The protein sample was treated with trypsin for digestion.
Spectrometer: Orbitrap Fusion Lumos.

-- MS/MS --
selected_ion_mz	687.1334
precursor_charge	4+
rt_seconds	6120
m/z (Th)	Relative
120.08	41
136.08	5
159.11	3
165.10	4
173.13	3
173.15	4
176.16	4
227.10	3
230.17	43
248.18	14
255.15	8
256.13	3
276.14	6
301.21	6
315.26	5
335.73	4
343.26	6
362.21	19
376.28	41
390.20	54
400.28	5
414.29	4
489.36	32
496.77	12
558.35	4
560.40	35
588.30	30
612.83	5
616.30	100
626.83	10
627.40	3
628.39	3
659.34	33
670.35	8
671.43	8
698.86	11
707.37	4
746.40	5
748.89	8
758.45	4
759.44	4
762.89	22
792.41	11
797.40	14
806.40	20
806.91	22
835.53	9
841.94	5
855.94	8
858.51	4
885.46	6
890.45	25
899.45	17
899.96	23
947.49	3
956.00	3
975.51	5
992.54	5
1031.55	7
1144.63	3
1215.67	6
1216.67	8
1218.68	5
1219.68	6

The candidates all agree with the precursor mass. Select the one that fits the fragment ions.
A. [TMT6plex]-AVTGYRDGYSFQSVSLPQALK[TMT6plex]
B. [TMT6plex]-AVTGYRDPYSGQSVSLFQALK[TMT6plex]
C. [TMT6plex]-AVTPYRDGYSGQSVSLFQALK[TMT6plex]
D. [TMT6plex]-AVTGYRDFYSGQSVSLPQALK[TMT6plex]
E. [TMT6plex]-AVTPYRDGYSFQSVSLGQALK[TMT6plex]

B, peptide [TMT6plex]-AVTGYRDPYSGQSVSLFQALK[TMT6plex]. In terms of matched b and y ions, the counts are 8 for A, 17 for B, 14 for C, 8 for D and 7 for E.

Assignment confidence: 99%
Labelled peaks:
y1: 376.28
y2: 489.36
y3: 560.40
y5: 835.53
b1: 301.21
b2: 400.28
b4: 558.35
b7: 992.54
b7²⁺: 496.77
b9²⁺: 626.83
b10²⁺: 670.35
b11²⁺: 698.86
b12²⁺: 762.89
b13²⁺: 806.40
b14²⁺: 855.94
b15²⁺: 899.45
b16²⁺: 956.00
y4-NH3: 671.43
b7-NH3: 975.51
b13-H2O²⁺: 797.40
b15-H2O²⁺: 890.45
internal FQ: 276.14
imm(F): 120.08
imm(Y): 136.08
intact tag: 230.17
b13²⁺ isotope: 806.91
b15²⁺ isotope: 899.96